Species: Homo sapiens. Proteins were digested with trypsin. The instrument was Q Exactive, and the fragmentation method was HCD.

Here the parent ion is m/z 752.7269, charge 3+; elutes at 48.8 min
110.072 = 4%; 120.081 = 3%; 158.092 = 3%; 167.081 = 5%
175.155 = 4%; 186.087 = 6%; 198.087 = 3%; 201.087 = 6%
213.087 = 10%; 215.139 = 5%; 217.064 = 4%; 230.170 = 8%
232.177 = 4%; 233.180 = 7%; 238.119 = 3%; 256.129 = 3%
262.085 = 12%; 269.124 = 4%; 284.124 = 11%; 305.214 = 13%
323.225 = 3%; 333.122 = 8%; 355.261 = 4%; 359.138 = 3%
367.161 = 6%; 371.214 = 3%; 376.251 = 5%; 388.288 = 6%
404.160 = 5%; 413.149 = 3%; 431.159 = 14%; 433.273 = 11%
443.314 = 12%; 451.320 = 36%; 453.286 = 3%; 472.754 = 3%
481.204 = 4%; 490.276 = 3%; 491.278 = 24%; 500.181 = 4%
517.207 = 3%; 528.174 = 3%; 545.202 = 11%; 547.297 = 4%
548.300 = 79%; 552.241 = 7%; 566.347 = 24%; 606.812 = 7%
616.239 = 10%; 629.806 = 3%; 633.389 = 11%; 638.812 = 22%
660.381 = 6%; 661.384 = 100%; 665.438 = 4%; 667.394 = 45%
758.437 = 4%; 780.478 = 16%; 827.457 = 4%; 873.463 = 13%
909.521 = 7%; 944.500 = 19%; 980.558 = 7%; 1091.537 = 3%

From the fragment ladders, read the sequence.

From precursor m/z 752.7269 and charge 3+, the neutral mass comes to 2255.159 Da.

With water plus a proton (19.018) as the starting point, the y ladder from the C-terminus reads:
y1 451.320: +432.302 = K(+304.21)
y2 566.347: +115.027 = D
y3 667.394: +101.047 = T
y4 780.478: +113.084 = L/I
y5 909.521: +129.043 = E
y6 980.558: +71.037 = A
From the end of the y ladder to the whole peptide (MH+): 1275.61 = a gap, left open

The b ladder begins at 1.007 (a proton) and is read from the N-terminus:
b1 433.273: +432.266 = Q with the terminal +304.21
b2 548.300: +115.027 = D
b3 661.384: +113.084 = L/I
b4 758.437: +97.053 = P
b5 873.463: +115.026 = possibly D
b6 944.500: +71.037 = A
b7 1091.537: +147.037 = M(+15.99)

b 1091.537 plus y 980.558 differs from the neutral mass plus two protons by 185.08 = possibly A + N, or G + Q

Combined: [TMTpro]-QDLP[115.026 Da]AM[Oxidation][185.08 Da]AELTDK[TMTpro]. These steps give only the mass of each gap. Read L as L or I.

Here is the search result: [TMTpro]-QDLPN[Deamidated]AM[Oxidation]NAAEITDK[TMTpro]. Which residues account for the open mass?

115.026: N[Deamidated], 115.027 by calculation
185.08: NA, 185.080 by calculation
Whole peptide: calculated 2255.160 Da, measured 2255.159.

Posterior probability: 99%
Assignments: 451.32 y1; 566.35 y2; 667.39 y3; 780.48 y4; 909.52 y5; 980.56 y6; 433.27 b1; 548.30 b2; 661.38 b3; 758.44 b4; 873.46 b5; 944.50 b6; 1091.54 b7; 633.39 a3; 158.09 internal-NA-28; 186.09 internal-NA; 201.09 internal-AE; 213.09 internal-PN[Deamidated]; 215.14 internal-IT; 262.09 internal-M[Oxidation]N; 284.12 internal-PN[Deamidated]A; 333.12 internal-AM[Oxidation]N; 404.16 internal-AM[Oxidation]NA; 431.16 internal-PN[Deamidated]AM[Oxidation]; 545.20 internal-PN[Deamidated]AM[Oxidation]N; 616.24 internal-PN[Deamidated]AM[Oxidation]NA; 305.21 whole tag